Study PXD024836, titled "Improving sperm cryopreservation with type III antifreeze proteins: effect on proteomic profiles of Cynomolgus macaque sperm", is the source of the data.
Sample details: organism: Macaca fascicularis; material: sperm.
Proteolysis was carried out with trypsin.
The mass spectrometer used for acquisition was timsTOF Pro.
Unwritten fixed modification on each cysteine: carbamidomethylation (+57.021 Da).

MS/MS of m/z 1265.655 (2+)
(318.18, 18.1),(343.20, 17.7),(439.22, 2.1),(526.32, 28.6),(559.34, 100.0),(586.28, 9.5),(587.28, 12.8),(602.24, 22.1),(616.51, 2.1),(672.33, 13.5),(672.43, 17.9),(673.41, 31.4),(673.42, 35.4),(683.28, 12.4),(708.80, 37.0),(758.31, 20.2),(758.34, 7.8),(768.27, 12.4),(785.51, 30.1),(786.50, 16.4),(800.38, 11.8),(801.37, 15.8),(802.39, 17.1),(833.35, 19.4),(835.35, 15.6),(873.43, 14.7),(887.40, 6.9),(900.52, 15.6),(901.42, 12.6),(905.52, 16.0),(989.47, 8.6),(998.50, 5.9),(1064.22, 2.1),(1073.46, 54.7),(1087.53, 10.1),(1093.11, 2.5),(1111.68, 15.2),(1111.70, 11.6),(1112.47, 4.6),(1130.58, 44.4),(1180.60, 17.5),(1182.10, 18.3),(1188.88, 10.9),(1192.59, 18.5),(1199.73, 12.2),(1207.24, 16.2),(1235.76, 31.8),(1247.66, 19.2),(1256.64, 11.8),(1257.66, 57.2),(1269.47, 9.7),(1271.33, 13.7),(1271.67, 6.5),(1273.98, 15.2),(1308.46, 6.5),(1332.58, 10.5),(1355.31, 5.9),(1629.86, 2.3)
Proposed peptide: VATAQDDVTGDGTTSNVLIIGELLK
Estimated confidence: probable
Other candidates: none close
Chemical formula: C108H184N28O41
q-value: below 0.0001
Order taken from the database: V1-A2, T3-A4, Q5-D6, D7-V8, G10-D11, G12-T14, N16-L18, G21-K25
Annotated peaks:
343.20 b4
559.34 y5
586.28 b6
672.43 y6
683.28 b7-H2O
785.51 y7
800.38 b8
901.42 b9
1073.46 b11
1111.70 y10
1112.47 b12-H2O
1180.60 y23++
1256.64 precursor-H2O++
1332.58 b14